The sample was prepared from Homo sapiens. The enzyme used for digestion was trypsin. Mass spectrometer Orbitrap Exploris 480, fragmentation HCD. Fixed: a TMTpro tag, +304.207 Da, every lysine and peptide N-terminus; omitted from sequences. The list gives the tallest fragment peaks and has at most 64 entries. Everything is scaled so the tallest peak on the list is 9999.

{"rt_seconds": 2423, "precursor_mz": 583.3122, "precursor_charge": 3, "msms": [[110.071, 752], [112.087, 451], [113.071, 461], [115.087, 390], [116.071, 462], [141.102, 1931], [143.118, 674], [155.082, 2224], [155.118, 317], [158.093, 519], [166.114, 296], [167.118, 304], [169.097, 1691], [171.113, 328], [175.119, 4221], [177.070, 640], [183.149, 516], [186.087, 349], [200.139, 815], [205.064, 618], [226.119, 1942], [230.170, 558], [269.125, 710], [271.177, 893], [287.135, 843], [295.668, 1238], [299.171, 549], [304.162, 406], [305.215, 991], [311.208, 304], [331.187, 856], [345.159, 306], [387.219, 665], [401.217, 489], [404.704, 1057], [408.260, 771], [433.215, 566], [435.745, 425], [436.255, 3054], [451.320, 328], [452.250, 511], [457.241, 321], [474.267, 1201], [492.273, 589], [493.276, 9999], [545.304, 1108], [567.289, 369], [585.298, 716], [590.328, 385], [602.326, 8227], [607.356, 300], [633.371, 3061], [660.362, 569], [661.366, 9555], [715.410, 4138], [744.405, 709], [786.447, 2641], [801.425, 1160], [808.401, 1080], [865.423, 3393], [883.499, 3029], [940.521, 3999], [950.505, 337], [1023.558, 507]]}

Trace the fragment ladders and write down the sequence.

At charge 3+, a precursor m/z of 583.3122 gives a neutral mass of 1746.915 Da.

y ladder, starting at 19.018 for water plus a proton, read from the C-terminus:
y1 175.119: +156.101 = R
y2 304.162: +129.043 = E
y4 474.267: +170.105 = a gap, perhaps A + V, or G + L/I
y5 545.304: +71.037 = A
y6 602.326: +57.022 = G
y7 715.410: +113.084 = L/I
y8 786.447: +71.037 = A
y9 883.499: +97.052 = P
y10 940.521: +57.022 = G
Whole peptide (MH+) minus the last y ion: 807.40 = a gap (residues unknown)

Series: b; read from: N-terminus; start: a proton (1.007):
b1 436.255: +435.248 = M with the terminal +304.21
b2 493.276: +57.021 = G
b3 590.328: +97.052 = P
b4 661.366: +71.038 = A
b5 808.401: +147.035 = M(+15.99)
b6 865.423: +57.022 = G

What the steps support is MGPAM(ox)GPALGA[170.105]ER; they leave the rest open. L = Leu or Ile.

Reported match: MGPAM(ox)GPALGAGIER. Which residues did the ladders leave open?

GI accounts for the 170.105 gap (calc. 170.106).
Its calculated mass is 1746.908 Da, and the precursor gives 1746.915.

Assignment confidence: 0.99
Ions assigned:
- 175.119: y1
- 304.162: y2
- 474.267: y4
- 545.304: y5
- 602.326: y6
- 715.410: y7
- 786.447: y8
- 883.499: y9
- 940.521: y10
- 436.255: b1
- 493.276: b2
- 590.328: b3
- 661.366: b4
- 808.401: b5
- 865.423: b6
- 158.093: y1-NH3
- 287.135: y2-NH3
- 457.241: y4-NH3
- 585.298: y6-NH3
- 1023.558: y11-CH4SO
- 744.405: b5-CH4SO
- 801.425: b6-CH4SO
- 408.260: a1
- 633.371: a4
- 141.102: int(PA-CO)
- 143.118: int(LG-CO)
- 155.082: int(GP)
- 169.097: int(PA)
- 171.113: int(LG)
- 177.070: int(M(ox)G-CO)
- 186.087: int(GAG)
- 205.064: int(M(ox)G)
- 226.119: int(GPA)
- 299.171: int(LGAG)
- 112.087: immonium R-NH3
- 305.215: cleaved tag